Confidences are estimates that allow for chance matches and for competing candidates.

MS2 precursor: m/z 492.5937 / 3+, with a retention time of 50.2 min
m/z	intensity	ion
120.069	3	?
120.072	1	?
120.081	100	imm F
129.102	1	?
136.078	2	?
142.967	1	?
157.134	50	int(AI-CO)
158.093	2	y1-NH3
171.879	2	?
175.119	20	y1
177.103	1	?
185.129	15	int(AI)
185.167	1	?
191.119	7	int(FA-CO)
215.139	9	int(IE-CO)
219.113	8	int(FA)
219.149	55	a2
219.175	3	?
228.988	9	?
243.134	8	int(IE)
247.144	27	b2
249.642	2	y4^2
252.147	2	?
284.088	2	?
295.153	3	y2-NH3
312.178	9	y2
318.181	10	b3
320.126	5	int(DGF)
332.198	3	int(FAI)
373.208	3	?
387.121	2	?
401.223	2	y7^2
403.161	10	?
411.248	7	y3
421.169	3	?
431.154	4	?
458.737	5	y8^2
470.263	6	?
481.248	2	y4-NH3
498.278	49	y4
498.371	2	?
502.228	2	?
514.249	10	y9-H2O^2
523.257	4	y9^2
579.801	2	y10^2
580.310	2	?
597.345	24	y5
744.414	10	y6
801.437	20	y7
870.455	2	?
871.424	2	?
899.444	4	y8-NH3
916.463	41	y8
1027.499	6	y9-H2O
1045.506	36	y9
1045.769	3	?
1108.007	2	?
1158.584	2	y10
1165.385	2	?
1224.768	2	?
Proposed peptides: {"VFAIEDGFVSVHR": 0.99}
Formula: C68H102N18O19
Calculated monoisotopic mass: 1474.7569 Da
Error: +1.6 ppm
Observed mass: 1474.759 Da
Residues the ladder does not order: V1-F2

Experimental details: Sample details: organism: Metallosphaera javensis; material: whole cells; treatment: none (host monoculture). The peptides come from proteins digested with trypsin. The instrument was Orbitrap Exploris 480, and the fragmentation method was HCD.